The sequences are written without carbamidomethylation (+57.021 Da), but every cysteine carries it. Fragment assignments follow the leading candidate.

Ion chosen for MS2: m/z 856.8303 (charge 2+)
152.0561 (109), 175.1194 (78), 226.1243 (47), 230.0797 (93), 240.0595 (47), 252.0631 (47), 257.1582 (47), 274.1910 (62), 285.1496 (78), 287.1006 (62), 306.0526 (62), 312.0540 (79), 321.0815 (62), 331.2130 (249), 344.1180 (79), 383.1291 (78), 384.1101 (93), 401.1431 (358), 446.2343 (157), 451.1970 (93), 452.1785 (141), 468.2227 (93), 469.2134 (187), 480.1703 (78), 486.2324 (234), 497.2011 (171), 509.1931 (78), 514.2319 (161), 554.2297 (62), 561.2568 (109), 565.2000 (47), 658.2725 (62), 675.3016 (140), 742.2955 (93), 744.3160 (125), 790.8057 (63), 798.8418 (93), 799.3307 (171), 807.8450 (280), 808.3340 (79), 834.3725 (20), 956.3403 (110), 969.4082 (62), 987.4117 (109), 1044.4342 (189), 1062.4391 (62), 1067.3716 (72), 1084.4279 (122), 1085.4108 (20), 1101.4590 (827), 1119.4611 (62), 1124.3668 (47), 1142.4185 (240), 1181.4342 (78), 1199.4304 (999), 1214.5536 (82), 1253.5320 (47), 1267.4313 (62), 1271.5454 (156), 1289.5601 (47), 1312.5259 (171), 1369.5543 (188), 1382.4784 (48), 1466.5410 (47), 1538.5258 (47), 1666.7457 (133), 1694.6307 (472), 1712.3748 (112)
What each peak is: 175.1194 y1 +R | 274.1910 y2 +V | 331.2130 y3 +G | 446.2343 y4 +D | 561.2568 y5 +D | 675.3016 y6 +N | 956.3403 y8 +NS(+79.97) | 1085.4108 y9 +E | 1142.4185 y10 +G | 1199.4304 y11 +G | 1312.5259 y12 +I | 1369.5543 y13 +G | 742.2955 y14^2+ +N | 230.0797 b2 +ND | 344.1180 b3 +N | 401.1431 b4 +G | 514.2319 b5 +I | 1267.4313 b12 | 1538.5258 b15 +DGV | 257.1582 y2-NH3 | 658.2725 y6-NH3 | 744.3160 y7-H3PO4 | 987.4117 y9-H3PO4 | 1067.3716 y9-H2O | 1044.4342 y10-H3PO4 | 1101.4590 y11-H3PO4 | 1181.4342 y11-H2O | 1214.5536 y12-H3PO4 | 1271.5454 y13-H3PO4 | 1466.5410 y14-NH3 | 790.8057 y15-H2O^2+ | 383.1291 b4-H2O | 384.1101 b4-NH3 | 497.2011 b5-NH3 | 554.2297 b6-NH3 | 486.2324 a5 | 807.8450 prec-H3PO4^2+ | 287.1006 internal DNG
Candidate peptides:
#1 NDNGIGGENS(+79.97)NDDGVR (prob. 99%)
Modified residues: phosphorylation on S10
Theoretical neutral mass: 1711.6435 Da
Mass error: +1.5 ppm
Matched intensity: 69%
Cleavages seen: 13 of 15

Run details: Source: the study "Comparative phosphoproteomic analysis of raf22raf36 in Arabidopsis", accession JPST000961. In terms of species, the sample is from Arabidopsis thaliana. The proteins underwent trypsin digestion. Run on TripleTOF 5600.